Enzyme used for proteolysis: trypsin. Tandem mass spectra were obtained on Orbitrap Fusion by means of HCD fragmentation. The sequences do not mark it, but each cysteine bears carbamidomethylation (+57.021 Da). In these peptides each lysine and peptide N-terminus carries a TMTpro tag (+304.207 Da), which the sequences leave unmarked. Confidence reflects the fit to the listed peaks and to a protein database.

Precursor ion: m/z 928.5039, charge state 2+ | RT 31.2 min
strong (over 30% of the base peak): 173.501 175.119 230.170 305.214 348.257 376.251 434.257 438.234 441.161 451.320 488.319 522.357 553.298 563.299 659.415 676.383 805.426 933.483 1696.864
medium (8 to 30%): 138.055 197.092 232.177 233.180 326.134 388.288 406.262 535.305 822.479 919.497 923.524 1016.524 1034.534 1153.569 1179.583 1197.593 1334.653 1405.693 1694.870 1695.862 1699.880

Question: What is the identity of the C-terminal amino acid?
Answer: Lysine [K].

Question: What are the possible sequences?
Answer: EELEQTYHAK
Chance of being right: 99%

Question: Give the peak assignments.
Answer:
  305.214 intact tag
  406.262 a1
  434.257 b1
  451.320 y1
  522.357 y2
  535.305 a2
  563.299 b2
  659.415 y3
  676.383 b3
  805.426 b4
  822.479 y4
  919.497 p-H2O^2
  923.524 y5
  933.483 b5
  1016.524 b6-H2O
  1034.534 b6
  1179.583 b7-H2O
  1197.593 b7
  1334.653 b8
  1405.693 b9

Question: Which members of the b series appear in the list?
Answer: b1, b2, b3, b4, b5, b6, b7, b8 and b9.

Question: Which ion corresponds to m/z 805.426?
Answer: That peak, m/z 805.426, is b4: the first 4 residues (EELE), charge 1+.